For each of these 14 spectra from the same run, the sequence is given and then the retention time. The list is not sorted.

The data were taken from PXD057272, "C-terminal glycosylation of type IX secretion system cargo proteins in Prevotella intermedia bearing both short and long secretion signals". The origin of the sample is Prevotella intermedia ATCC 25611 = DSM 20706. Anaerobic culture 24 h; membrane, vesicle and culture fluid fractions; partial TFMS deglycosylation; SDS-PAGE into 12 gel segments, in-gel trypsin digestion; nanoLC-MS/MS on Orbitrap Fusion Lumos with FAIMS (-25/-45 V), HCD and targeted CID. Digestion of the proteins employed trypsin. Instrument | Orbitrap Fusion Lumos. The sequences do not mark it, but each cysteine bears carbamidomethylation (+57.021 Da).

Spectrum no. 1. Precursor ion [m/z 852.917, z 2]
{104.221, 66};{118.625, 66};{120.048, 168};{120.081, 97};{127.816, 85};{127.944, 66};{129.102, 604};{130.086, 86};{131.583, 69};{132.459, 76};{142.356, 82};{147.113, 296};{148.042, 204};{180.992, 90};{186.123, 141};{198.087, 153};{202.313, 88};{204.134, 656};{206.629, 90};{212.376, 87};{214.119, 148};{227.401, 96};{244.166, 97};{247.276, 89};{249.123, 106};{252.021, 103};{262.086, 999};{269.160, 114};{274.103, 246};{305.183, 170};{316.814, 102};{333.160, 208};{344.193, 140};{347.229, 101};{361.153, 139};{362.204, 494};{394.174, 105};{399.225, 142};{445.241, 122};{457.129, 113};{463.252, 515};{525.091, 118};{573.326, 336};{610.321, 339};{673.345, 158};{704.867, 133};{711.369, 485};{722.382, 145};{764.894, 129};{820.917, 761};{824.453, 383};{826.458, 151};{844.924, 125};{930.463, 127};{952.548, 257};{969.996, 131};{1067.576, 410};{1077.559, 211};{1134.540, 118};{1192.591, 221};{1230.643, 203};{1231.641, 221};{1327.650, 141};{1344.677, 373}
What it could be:
  GGM(+15.99)VNYDKLTFTGTGK [secure]
Assigned peaks: 147.113 y1+, 204.134 y2+, 305.183 y3+, 362.204 y4+, 463.252 y5+, 610.321 y6+, 711.369 y7+, 824.453 y8+, 952.548 y9+, 1067.576 y10+, 1230.643 y11+, 1344.677 y12+, 722.382 y13++, 262.086 b3+, 361.153 b4+, 129.102 y1-H2O+, 130.086 y1-NH3+, 186.123 y2-H2O+, 344.193 y4-H2O+, 445.241 y5-H2O+, 1327.650 y12-NH3+, 198.087 b3-CH4SO+, 333.160 a4+, 820.917 precursor-CH4SO++, 214.119 int(VN), 249.123 int(TF), 120.081 F immonium, 1231.641 y11+ isotope
Elution time: 30.8 minutes

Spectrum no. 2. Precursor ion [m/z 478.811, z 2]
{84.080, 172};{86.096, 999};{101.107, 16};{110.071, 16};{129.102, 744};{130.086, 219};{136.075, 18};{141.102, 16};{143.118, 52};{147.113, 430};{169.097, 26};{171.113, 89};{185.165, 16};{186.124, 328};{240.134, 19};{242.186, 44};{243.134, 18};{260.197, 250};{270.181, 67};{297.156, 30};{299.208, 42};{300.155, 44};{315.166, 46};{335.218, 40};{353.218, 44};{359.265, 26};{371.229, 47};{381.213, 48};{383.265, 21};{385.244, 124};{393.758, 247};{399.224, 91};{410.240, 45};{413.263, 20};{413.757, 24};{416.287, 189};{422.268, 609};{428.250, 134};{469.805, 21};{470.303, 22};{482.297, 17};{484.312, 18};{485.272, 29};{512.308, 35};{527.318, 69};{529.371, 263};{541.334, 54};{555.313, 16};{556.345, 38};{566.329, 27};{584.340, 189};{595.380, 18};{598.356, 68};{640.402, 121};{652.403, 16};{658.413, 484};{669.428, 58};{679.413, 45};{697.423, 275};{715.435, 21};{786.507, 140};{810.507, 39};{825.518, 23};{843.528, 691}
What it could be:
  IGKELGVLK [secure]
Assigned peaks: 147.113 y1+, 260.197 y2+, 359.265 y3+, 416.287 y4+, 529.371 y5+, 658.413 y6+, 786.507 y7+, 393.758 y7++, 843.528 y8+, 422.268 y8++, 171.113 b2+, 299.208 b3+, 428.250 b4+, 541.334 b5+, 598.356 b6+, 697.423 b7+, 810.507 b8+, 129.102 y1-H2O+, 130.086 y1-NH3+, 242.186 y2-H2O+, 640.402 y6-H2O+, 385.244 y7-NH3++, 825.518 y8-H2O+, 413.263 y8-H2O++, 413.757 y8-NH3++, 410.240 b4-H2O+, 679.413 b7-H2O+, 143.118 a2+, 669.428 a7+, 469.805 precursor-H2O++, 186.124 int(GK), 243.134 int(EL), 270.181 int(LGV), 297.156 int(GKE-H2O), 300.155 int(ELG), 315.166 int(GKE), 353.218 int(KEL-H2O), 371.229 int(KEL), 383.265 int(LGVL), 399.224 int(ELGV), 84.080 K-NH3 immonium, 86.096 L/I immonium, 101.107 K immonium, 470.303 precursor-H2O++ isotope
Elution time: 26.8 minutes

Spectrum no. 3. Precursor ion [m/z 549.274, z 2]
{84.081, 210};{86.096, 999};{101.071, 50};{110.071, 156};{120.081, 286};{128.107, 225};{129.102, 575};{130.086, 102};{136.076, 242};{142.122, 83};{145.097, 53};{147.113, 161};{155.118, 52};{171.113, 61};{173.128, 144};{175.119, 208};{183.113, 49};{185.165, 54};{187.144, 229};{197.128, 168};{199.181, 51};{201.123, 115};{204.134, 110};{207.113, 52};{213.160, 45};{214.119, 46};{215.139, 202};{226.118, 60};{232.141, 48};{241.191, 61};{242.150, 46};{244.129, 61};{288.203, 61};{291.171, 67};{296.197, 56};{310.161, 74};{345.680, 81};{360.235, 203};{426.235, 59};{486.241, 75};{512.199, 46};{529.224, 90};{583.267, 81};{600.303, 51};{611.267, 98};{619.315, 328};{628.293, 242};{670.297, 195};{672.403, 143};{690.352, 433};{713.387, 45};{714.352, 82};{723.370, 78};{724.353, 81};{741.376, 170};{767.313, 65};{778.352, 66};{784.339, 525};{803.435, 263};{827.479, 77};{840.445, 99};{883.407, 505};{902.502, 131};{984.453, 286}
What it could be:
  ITVNSCTFR [secure]
Assigned peaks: 175.119 y1+, 583.267 y4+, 670.297 y5+, 784.339 y6+, 883.407 y7+, 984.453 y8+, 215.139 b2+, 767.313 y6-NH3+, 197.128 b2-H2O+, 296.197 b3-H2O+, 187.144 a2+, 86.096 L/I immonium, 120.081 F immonium
Elution time: 28.8 minutes

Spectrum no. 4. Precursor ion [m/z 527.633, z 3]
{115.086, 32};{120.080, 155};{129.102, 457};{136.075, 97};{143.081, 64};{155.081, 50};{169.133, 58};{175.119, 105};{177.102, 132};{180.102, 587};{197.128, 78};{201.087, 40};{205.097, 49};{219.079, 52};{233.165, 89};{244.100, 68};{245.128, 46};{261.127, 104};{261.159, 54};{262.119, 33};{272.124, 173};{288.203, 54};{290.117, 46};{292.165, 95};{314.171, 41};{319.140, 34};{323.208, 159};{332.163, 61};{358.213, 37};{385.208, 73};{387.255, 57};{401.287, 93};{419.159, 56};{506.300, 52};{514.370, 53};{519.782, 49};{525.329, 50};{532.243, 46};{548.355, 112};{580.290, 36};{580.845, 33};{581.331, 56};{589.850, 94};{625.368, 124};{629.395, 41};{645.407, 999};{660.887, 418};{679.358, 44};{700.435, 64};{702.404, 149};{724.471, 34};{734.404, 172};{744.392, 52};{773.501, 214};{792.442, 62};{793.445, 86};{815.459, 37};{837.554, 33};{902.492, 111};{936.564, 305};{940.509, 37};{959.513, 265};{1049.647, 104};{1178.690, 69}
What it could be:
  LM(+15.99)AAELYKPFIIR [secure]
Assigned peaks: 175.119 y1+, 288.203 y2+, 401.287 y3+, 548.355 y4+, 645.407 y5+, 323.208 y5++, 773.501 y6+, 387.255 y6++, 936.564 y7+, 1049.647 y8+, 525.329 y8++, 1178.690 y9+, 589.850 y9++, 625.368 y10++, 660.887 y11++, 734.404 y12++, 261.127 b2+, 332.163 b3+, 532.243 b5+, 580.845 y9-H2O++, 581.331 y9-NH3++, 702.404 y12-CH4SO++, 197.128 b2-CH4SO+, 744.392 b7-CH4SO+, 506.300 precursor-CH4SO+++, 115.086 int(AA-CO), 143.081 int(AA), 201.087 int(AE), 219.079 int(M(+15.99)A), 233.165 int(FI-CO), 245.128 int(PF), 261.159 int(FI), 272.124 int(AAE), 290.117 int(M(+15.99)AA), 292.165 int(YK), 314.171 int(AEL), 358.213 int(PFI), 385.208 int(AAEL), 419.159 int(M(+15.99)AAE), 120.080 F immonium, 136.075 Y immonium
Elution time: 42.1 minutes

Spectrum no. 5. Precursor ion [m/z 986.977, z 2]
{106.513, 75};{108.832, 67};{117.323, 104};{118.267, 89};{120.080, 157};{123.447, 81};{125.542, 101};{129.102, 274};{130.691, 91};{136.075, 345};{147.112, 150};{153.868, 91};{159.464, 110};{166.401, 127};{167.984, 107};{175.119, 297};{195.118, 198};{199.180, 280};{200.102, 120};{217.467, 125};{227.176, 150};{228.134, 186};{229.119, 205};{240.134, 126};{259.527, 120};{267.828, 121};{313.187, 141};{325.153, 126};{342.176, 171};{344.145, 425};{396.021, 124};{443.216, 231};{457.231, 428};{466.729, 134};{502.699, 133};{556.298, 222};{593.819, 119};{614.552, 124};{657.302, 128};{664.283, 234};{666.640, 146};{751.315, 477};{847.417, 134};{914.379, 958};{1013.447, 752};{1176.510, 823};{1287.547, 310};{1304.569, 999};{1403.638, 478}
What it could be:
  LLDDLVQYVYSSGANCR [secure]
Assigned peaks: 175.119 y1+, 664.283 y6+, 751.315 y7+, 914.379 y8+, 1013.447 y9+, 1176.510 y10+, 1304.569 y11+, 1403.638 y12+, 227.176 b2+, 457.231 b4+, 1287.547 y11-NH3+, 199.180 a2+, 228.134 int(VQ), 229.119 int(LD), 344.145 int(LDD), 443.216 int(DDLV), 136.075 Y immonium
Elution time: 52.5 minutes

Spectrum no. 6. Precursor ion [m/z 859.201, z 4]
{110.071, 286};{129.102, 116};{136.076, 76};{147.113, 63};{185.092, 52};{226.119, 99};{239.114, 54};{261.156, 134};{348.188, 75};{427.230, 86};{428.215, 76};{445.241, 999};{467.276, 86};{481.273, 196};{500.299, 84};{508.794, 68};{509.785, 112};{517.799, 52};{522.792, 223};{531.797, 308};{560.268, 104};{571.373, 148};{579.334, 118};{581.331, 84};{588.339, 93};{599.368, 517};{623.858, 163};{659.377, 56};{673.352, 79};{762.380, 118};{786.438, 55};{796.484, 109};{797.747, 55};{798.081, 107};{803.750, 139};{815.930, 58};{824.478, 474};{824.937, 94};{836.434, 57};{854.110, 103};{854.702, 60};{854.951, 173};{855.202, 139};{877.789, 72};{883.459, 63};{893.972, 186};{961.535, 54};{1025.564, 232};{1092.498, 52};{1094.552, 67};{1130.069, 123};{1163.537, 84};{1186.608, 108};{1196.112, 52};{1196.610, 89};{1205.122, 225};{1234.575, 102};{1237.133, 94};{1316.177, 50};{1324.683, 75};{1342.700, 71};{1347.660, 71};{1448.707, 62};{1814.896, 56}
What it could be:
  RVPFVPQHTLAANTDYRIDVDPAALLDPSNK [secure]
Assigned peaks: 147.113 y1+, 261.156 y2+, 348.188 y3+, 445.241 y4+, 560.268 y5+, 673.352 y6+, 786.438 y7+, 1025.564 y10+, 893.972 y16++, 1094.552 y20++, 1130.069 y21++, 1186.608 y22++, 1237.133 y23++, 500.299 b4+, 599.368 b5+, 824.478 b7+, 961.535 b8+, 481.273 b8++, 531.797 b9++, 588.339 b10++, 623.858 b11++, 659.377 b12++, 1205.122 b21++, 803.750 b21+++, 1324.683 b24++, 883.459 b24+++, 129.102 y1-H2O+, 427.230 y4-H2O+, 428.215 y4-NH3+, 522.792 b9-H2O++, 579.334 b10-H2O++, 815.930 b15-NH3++, 1196.112 b21-H2O++, 1196.610 b21-NH3++, 1316.177 b24-NH3++, 571.373 a5+, 796.484 a7+, 854.702 precursor-H2O++++, 854.951 precursor-NH3++++, 185.092 int(PS), 226.119 int(PQ), 239.114 int(HT), 581.331 int(PAALLD), 110.071 H immonium, 136.076 Y immonium, 855.202 precursor-NH3++++ isotope
Elution time: 45.6 minutes

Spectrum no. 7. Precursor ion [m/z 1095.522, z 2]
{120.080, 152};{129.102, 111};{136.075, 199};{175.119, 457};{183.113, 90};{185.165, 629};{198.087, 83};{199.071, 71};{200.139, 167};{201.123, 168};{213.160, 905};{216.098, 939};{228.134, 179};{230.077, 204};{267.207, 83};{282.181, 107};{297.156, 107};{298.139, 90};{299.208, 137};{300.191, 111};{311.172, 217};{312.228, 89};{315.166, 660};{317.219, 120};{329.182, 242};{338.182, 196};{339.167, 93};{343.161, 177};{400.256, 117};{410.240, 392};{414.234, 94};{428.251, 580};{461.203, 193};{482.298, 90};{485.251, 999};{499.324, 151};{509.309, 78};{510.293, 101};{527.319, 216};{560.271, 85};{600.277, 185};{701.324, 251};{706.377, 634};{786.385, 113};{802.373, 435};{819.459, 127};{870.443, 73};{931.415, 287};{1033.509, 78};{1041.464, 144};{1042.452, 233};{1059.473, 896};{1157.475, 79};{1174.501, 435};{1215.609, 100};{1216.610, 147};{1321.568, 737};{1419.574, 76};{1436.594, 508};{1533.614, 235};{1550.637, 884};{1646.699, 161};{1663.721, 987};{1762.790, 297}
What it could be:
  VLSQVLNDFDQETTDFYR [secure]
Assigned peaks: 175.119 y1+, 338.182 y2+, 485.251 y3+, 600.277 y4+, 701.324 y5+, 802.373 y6+, 931.415 y7+, 1059.473 y8+, 1174.501 y9+, 1321.568 y10+, 1436.594 y11+, 1550.637 y12+, 1663.721 y13+, 1762.790 y14+, 213.160 b2+, 300.191 b3+, 428.251 b4+, 527.319 b5+, 1041.464 y8-H2O+, 1042.452 y8-NH3+, 1157.475 y9-NH3+, 1419.574 y11-NH3+, 1533.614 y12-NH3+, 1646.699 y13-NH3+, 282.181 b3-H2O+, 410.240 b4-H2O+, 509.309 b5-H2O+, 510.293 b5-NH3+, 185.165 a2+, 400.256 a4+, 499.324 a5+, 183.113 int(LS-H2O), 198.087 int(SQ-H2O), 200.139 int(QV-CO), 201.123 int(LS), 216.098 int(SQ), 228.134 int(QV), 230.077 int(ND), 297.156 int(SQV-H2O), 311.172 int(LSQ-H2O), 315.166 int(SQV), 329.182 int(LSQ), 343.161 int(LND), 120.080 F immonium, 136.075 Y immonium
Elution time: 51.0 minutes

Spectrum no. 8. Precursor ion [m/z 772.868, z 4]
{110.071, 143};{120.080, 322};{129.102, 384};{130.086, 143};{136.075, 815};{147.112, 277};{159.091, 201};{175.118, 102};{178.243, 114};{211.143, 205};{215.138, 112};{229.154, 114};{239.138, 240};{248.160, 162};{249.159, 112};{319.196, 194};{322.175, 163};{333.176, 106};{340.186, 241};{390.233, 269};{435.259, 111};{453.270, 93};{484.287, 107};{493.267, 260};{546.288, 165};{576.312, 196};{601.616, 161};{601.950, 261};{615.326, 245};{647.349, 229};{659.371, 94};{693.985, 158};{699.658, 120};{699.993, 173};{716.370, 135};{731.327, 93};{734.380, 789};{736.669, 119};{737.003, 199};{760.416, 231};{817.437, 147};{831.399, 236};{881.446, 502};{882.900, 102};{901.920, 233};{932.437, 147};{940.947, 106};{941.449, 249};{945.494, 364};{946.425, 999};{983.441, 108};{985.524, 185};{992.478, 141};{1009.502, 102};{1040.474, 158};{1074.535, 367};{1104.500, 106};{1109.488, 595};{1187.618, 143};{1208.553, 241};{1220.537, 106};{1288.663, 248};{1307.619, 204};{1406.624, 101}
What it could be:
  IRDVMTDDYVVKDHDYNQFSAWAATK [secure]
Assigned peaks: 147.112 y1+, 248.160 y2+, 319.196 y3+, 390.233 y4+, 576.312 y5+, 647.349 y6+, 734.380 y7+, 881.446 y8+, 1009.502 y9+, 940.947 y16++, 484.287 b4+, 615.326 b5+, 716.370 b6+, 831.399 b7+, 946.425 b8+, 1109.488 b9+, 1208.553 b10+, 1307.619 b11+, 901.920 b15++, 601.616 b15+++, 1040.474 b17++, 693.985 b17+++, 1104.500 b18++, 736.669 b18+++, 129.102 y1-H2O+, 130.086 y1-NH3+, 882.900 y15-NH3++, 932.437 y16-NH3++, 110.071 H immonium, 120.080 F immonium, 136.075 Y immonium, 159.091 W immonium, 601.950 b15+++ isotope, 737.003 b18+++ isotope
Elution time: 39.1 minutes

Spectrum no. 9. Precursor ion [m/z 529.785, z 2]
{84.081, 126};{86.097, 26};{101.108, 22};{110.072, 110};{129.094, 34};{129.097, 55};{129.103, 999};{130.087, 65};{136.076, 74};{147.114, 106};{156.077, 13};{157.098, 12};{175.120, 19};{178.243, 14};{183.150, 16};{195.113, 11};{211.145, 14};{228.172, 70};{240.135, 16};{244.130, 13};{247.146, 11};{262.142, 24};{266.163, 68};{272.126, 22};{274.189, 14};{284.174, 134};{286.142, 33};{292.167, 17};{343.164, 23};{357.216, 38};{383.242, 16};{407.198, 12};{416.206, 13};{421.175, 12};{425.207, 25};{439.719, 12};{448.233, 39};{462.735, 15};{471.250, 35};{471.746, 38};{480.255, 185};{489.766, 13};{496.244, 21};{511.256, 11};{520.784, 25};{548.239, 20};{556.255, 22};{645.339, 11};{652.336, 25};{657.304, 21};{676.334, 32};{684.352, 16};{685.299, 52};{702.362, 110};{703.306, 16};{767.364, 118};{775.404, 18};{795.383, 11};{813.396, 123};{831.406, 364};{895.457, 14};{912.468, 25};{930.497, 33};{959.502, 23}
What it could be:
  VKEGDFVHK [secure]
Assigned peaks: 147.114 y1+, 284.174 y2+, 383.242 y3+, 645.339 y5+, 702.362 y6+, 831.406 y7+, 416.206 y7++, 959.502 y8+, 480.255 y8++, 228.172 b2+, 357.216 b3+, 676.334 b6+, 775.404 b7+, 912.468 b8+, 129.103 y1-H2O+, 130.087 y1-NH3+, 266.163 y2-H2O+, 684.352 y6-H2O+, 813.396 y7-H2O+, 407.198 y7-H2O++, 471.250 y8-H2O++, 471.746 y8-NH3++, 211.145 b2-NH3+, 511.256 b5-H2O+, 520.784 precursor-H2O++, 247.146 int(FV), 84.081 K-NH3 immonium, 101.108 K immonium, 110.072 H immonium
Probable co-eluting peptide: YKDGVAYDK (2+, m/z 529.76): 262.142 y2+, 292.167 b2+, 425.207 y3+, 496.244 y4+, 652.336 y6+, 767.364 y7+, 895.457 y8+
Elution time: 20.1 minutes

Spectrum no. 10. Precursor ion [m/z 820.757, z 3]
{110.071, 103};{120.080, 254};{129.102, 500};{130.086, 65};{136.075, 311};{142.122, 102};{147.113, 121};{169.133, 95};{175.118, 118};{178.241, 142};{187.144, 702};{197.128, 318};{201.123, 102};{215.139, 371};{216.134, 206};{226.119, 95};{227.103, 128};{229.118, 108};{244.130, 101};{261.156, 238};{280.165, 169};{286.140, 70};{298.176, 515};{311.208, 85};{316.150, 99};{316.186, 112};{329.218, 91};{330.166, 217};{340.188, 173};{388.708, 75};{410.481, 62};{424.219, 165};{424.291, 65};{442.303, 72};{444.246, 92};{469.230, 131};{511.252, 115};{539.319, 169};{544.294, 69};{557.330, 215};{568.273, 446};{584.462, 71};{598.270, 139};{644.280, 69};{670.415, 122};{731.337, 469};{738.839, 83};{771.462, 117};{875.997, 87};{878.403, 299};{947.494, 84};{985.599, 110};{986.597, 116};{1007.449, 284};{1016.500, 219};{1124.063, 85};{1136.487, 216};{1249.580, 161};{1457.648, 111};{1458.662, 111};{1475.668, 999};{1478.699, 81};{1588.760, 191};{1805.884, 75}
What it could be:
  LTTIDLSKLPELEEFYGSYNK [secure]
Assigned peaks: 147.113 y1+, 261.156 y2+, 424.219 y3+, 511.252 y4+, 568.273 y5+, 731.337 y6+, 878.403 y7+, 1007.449 y8+, 1136.487 y9+, 1249.580 y10+, 1475.668 y12+, 1588.760 y13+, 1016.500 y17++, 215.139 b2+, 316.186 b3+, 544.294 b5+, 985.599 b9+, 129.102 y1-H2O+, 130.086 y1-NH3+, 244.130 y2-NH3+, 1457.648 y12-H2O+, 197.128 b2-H2O+, 298.176 b3-H2O+, 187.144 a2+, 201.123 int(LS), 216.134 int(SK), 227.103 int(PE), 229.118 int(ID), 311.208 int(LSK-H2O), 316.150 int(DLS), 329.218 int(LSK), 330.166 int(TID), 340.188 int(LPE), 442.303 int(LSKL), 444.246 int(DLSK), 469.230 int(PELE), 598.270 int(PELEE), 120.080 F immonium, 136.075 Y immonium, 986.597 b9+ isotope, 1458.662 y12-H2O+ isotope
Elution time: 53.0 minutes

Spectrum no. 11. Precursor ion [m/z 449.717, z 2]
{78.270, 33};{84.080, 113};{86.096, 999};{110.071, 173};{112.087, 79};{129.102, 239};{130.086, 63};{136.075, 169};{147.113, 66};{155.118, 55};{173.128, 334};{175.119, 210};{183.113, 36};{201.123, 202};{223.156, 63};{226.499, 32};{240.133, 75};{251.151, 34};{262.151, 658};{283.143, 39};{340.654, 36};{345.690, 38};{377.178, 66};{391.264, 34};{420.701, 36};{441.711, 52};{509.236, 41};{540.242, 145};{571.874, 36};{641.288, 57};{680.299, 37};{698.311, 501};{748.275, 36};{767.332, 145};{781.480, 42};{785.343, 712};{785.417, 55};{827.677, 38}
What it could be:
  LSGTYDSR [secure]
Assigned peaks: 175.119 y1+, 262.151 y2+, 377.178 y3+, 540.242 y4+, 641.288 y5+, 698.311 y6+, 785.343 y7+, 201.123 b2+, 680.299 y6-H2O+, 340.654 y6-H2O++, 767.332 y7-H2O+, 183.113 b2-H2O+, 240.133 b3-H2O+, 173.128 a2+, 86.096 L/I immonium, 112.087 R-NH3 immonium, 136.075 Y immonium
Elution time: 20.2 minutes

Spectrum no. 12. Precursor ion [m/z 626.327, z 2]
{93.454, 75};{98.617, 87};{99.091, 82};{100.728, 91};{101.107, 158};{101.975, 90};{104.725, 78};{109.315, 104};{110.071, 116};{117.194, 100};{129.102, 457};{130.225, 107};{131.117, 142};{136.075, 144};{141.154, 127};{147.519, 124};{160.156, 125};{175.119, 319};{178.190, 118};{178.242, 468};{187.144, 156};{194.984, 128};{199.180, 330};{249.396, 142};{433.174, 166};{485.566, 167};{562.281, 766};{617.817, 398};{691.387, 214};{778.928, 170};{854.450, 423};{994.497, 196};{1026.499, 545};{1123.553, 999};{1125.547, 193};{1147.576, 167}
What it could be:
  KPGDYLQFQR [secure]
Assigned peaks: 175.119 y1+, 691.387 y5+, 854.450 y6+, 1026.499 y8+, 1123.553 y9+, 562.281 y9++, 101.107 a1+, 617.817 precursor-NH3++, 433.174 int(PGDY), 136.075 Y immonium
Elution time: 29.4 minutes

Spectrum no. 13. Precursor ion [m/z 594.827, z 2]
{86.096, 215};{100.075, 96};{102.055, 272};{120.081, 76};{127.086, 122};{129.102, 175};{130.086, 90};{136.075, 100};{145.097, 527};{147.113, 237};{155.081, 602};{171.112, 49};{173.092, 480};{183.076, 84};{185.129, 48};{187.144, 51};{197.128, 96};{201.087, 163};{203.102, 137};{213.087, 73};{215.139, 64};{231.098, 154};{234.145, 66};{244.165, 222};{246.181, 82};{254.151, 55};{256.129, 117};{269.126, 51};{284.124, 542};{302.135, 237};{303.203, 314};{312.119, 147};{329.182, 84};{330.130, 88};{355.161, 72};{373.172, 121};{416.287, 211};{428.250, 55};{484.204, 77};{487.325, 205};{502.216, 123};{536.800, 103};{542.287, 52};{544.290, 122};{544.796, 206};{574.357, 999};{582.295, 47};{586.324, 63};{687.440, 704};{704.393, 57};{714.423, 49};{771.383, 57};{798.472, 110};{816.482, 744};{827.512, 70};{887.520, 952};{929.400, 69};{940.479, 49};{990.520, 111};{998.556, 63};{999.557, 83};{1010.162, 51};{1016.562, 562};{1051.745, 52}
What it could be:
  ATEAEISALGVK [secure]
Assigned peaks: 147.113 y1+, 246.181 y2+, 303.203 y3+, 416.287 y4+, 487.325 y5+, 574.357 y6+, 687.440 y7+, 816.482 y8+, 887.520 y9+, 1016.562 y10+, 173.092 b2+, 302.135 b3+, 373.172 b4+, 502.216 b5+, 129.102 y1-H2O+, 130.086 y1-NH3+, 798.472 y8-H2O+, 998.556 y10-H2O+, 155.081 b2-H2O+, 284.124 b3-H2O+, 355.161 b4-H2O+, 484.204 b5-H2O+, 145.097 a2+, 171.112 int(LG), 183.076 int(EA-H2O), 185.129 int(AL), 201.087 int(EA), 203.102 int(TE-CO), 213.087 int(TE-H2O), 231.098 int(TE), 312.119 int(EAE-H2O), 329.182 int(SALG), 330.130 int(EAE), 86.096 L/I immonium, 102.055 E immonium
Elution time: 33.3 minutes

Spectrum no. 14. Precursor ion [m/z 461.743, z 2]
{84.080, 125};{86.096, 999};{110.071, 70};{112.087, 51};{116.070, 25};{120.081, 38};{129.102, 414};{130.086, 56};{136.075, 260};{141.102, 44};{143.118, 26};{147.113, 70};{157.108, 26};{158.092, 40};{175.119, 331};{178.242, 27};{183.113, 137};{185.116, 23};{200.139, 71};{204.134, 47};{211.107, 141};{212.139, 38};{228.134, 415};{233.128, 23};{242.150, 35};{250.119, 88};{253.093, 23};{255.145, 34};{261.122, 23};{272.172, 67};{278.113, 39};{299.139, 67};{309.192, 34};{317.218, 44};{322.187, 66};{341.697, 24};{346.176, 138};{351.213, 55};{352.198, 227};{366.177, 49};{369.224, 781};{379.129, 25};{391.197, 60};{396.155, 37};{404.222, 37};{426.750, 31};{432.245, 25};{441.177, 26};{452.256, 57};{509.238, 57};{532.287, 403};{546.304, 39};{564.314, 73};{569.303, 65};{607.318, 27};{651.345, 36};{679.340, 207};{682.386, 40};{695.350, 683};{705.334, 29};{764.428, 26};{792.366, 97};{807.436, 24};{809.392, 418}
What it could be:
  INYYPPR [secure]
Assigned peaks: 175.119 y1+, 272.172 y2+, 369.224 y3+, 532.287 y4+, 695.350 y5+, 809.392 y6+, 228.134 b2+, 391.197 b3+, 157.108 y1-H2O+, 158.092 y1-NH3+, 255.145 y2-NH3+, 351.213 y3-H2O+, 352.198 y3-NH3+, 792.366 y6-NH3+, 211.107 b2-NH3+, 200.139 a2+, 233.128 int(YP-CO), 250.119 int(NY-CO), 261.122 int(YP), 278.113 int(NY), 441.177 int(NYY), 86.096 L/I immonium, 112.087 R-NH3 immonium, 136.075 Y immonium
Probable co-eluting peptide: AGLLHDIGK (2+, m/z 462.27): 147.113 y1+, 204.134 y2+, 242.150 b3+, 317.218 y3+, 432.245 y4+, 569.303 y5+, 607.318 b6+, 682.386 y6+
Elution time: 27.1 minutes